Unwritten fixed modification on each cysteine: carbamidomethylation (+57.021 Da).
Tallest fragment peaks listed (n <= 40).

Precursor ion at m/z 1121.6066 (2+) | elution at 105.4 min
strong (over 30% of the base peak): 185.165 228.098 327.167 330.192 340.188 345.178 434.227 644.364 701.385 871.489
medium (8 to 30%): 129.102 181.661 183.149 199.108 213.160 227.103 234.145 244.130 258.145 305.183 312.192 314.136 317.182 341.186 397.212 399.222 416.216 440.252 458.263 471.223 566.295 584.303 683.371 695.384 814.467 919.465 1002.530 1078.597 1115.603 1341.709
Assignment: IVSTGVSGLSPEIMGLGPIEASK
Match confidence: near certain, 99%
Not ruled out: none
Chemical formula: C98H168N24O33S; Monoisotopic mass: 2241.1926 Da; Cleavages seen: 12 of 22; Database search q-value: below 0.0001; Species: Mycobacterium tuberculosis
What each peak is: 234.145 is y2, 305.183 is y3, 434.227 is y4, 871.489 is y9, 1002.530 is y10, 1115.603 is y11, 1341.709 is y13, 213.160 is b2, 458.263 is b5, 644.364 is b7, 701.385 is b8, 814.467 is b9, 129.102 is y1-H2O, 416.216 is y4-H2O, 440.252 is b5-H2O, 683.371 is b8-H2O, 185.165 is a2, 199.108 is internal-PE-CO, 227.103 is internal-PE, 244.130 is internal-GVS, 258.145 is internal-TGV, 314.136 is internal-SPE, 340.188 is internal-PEI, 345.178 is internal-VSTG

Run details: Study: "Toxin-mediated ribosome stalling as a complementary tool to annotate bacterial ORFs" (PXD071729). Source species: Mycobacterium tuberculosis H37Rv. The digest was prepared with trypsin. Spectra were acquired on Orbitrap Eclipse.